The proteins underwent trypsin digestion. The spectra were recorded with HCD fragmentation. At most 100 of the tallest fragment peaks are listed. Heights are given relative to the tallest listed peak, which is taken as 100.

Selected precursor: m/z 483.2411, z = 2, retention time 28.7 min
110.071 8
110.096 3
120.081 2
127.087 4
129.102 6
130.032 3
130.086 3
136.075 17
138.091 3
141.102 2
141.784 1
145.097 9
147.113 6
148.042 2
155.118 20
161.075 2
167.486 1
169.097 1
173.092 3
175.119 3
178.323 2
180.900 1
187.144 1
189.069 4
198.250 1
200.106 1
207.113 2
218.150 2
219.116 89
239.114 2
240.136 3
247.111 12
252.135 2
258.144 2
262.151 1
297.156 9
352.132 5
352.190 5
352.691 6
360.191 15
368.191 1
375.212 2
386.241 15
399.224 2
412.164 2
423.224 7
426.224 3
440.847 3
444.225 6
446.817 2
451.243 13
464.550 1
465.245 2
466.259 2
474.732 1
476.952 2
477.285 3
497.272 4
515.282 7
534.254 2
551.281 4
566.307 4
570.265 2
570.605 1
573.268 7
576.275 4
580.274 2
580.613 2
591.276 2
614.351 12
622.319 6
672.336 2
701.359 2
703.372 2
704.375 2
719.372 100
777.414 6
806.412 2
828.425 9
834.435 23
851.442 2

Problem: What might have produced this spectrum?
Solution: M[Oxidation]VPAQFEK
Match confidence: 99%

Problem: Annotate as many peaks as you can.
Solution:
immonium F	120.08
y1-H2O	129.10
y1-NH3	130.09
int(PA-CO)	141.10
y1	147.11
int(PA)	169.10
a2	219.12
b2	247.11
y2-H2O	258.14
int(PAQ)	297.16
y6++	360.19
y3	423.22
int(PAQF)	444.23
precursor-CH4SO++	451.24
precursor-NH3++	474.73
y4-NH3	534.25
y4	551.28
int(PAQFE)	573.27
y5	622.32
y6-H2O	701.36
y6	719.37